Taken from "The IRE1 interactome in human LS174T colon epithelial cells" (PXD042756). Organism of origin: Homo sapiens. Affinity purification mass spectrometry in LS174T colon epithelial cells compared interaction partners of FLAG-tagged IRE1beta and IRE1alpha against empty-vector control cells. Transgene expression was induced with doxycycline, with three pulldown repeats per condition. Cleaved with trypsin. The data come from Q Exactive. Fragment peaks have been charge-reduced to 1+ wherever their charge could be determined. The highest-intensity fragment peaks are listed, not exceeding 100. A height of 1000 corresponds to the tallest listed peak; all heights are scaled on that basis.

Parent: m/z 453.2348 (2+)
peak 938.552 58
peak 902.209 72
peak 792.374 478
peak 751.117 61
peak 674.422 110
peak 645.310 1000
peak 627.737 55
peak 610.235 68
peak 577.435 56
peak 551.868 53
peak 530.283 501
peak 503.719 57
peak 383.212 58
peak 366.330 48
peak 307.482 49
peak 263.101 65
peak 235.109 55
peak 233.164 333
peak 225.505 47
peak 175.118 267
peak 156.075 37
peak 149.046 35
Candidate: LFDFAHR 99%
Modified residues: none | Chemical formula: C43H60N12O10 | Theoretical neutral mass: 904.4555 Da | Matched intensity: 77% | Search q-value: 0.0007 | From protein: Galectin-4 (LGALS4, P56470) | Organism: Homo sapiens | Measured neutral mass: 904.455 Da | Specificity: one end was not made by the enzyme | Order not fixed by the main ion series: A5-H6
Labelled peaks:
y5+ 645.310
y4+ 530.283
y6+ 792.374
a2+ 233.164
y1+ 175.118
int FD 263.101
y3+ 383.212
int FD-CO 235.109